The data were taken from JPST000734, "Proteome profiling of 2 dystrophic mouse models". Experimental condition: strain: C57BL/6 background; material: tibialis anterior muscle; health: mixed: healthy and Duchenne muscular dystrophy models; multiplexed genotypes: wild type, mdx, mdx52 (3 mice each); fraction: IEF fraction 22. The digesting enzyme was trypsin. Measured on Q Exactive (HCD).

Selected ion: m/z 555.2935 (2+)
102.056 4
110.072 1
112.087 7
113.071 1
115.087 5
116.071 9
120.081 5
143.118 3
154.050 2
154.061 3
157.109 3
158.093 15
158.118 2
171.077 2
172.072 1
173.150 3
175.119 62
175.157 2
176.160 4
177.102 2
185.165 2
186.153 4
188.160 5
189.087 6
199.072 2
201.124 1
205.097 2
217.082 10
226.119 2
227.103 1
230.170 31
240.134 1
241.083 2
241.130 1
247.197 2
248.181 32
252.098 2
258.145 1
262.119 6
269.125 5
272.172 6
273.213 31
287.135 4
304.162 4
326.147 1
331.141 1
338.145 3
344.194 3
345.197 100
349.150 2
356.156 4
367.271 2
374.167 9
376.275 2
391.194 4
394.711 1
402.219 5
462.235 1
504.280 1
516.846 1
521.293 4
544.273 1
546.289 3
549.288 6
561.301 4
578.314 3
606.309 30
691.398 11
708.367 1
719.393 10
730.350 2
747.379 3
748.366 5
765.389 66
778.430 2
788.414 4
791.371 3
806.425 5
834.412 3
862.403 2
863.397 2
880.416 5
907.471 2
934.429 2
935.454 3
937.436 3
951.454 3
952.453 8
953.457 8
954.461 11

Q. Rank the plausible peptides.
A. (tmt)-N(deam)GFGISER, confident

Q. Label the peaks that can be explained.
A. 175.119 y1 | 304.162 y2 | 391.194 y3 | 504.280 y4 | 561.301 y5 | 708.367 y6 | 765.389 y7 | 345.197 b1 | 402.219 b2 | 549.288 b3 | 606.309 b4 | 719.393 b5 | 806.425 b6 | 157.109 y1-H2O | 158.093 y1-NH3 | 287.135 y2-NH3 | 374.167 y3-NH3 | 544.273 y5-NH3 | 747.379 y7-H2O | 748.366 y7-NH3 | 788.414 b6-H2O | 521.293 a3 | 578.314 a4 | 691.398 a5 | 778.430 a6 | 546.289 precursor-H2O 2+ | 177.102 int GF-CO | 189.087 int SE-CO | 199.072 int SE-H2O | 201.124 int IS | 205.097 int GF | 217.082 int SE | 240.134 int GIS-H2O | 258.145 int GIS | 262.119 int GFG | 102.056 Imm-E | 112.087 Imm-R-NH3 | 120.081 Imm-F | 230.170 whole tag

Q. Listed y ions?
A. y1, y2, y3, y4, y5, y6 and y7.

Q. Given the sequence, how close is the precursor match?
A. The m/z calculates to 555.2931, so the error is +0.8 ppm.